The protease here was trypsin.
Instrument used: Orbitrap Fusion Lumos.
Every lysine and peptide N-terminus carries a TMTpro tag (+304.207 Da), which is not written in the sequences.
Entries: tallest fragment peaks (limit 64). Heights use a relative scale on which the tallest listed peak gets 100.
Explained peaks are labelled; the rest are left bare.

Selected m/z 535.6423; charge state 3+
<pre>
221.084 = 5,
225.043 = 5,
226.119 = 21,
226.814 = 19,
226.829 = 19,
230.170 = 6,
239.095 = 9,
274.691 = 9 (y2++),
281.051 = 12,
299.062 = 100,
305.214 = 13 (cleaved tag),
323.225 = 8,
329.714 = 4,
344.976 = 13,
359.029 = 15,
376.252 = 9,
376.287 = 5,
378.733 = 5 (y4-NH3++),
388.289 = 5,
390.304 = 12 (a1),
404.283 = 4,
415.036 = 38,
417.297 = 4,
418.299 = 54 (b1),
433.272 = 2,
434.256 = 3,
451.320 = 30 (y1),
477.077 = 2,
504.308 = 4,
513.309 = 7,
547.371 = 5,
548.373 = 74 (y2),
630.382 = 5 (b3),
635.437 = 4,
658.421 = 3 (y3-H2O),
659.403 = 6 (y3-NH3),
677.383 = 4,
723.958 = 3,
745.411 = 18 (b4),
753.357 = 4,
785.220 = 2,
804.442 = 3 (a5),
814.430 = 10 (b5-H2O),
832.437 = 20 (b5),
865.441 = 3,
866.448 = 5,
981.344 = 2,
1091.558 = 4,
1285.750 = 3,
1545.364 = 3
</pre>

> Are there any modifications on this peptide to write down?
No modification to report.

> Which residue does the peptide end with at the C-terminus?
The residue is lysine (K).

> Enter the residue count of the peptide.
Residues: 9.

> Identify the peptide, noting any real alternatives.
IPDDSPQPK
Certainty: very strong

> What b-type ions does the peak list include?
b1, b3, b4 and b5.

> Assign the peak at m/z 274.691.
m/z 274.691, ion y2++, the last 2 residues (PK), charge 2+.

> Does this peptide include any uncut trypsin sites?
No, none.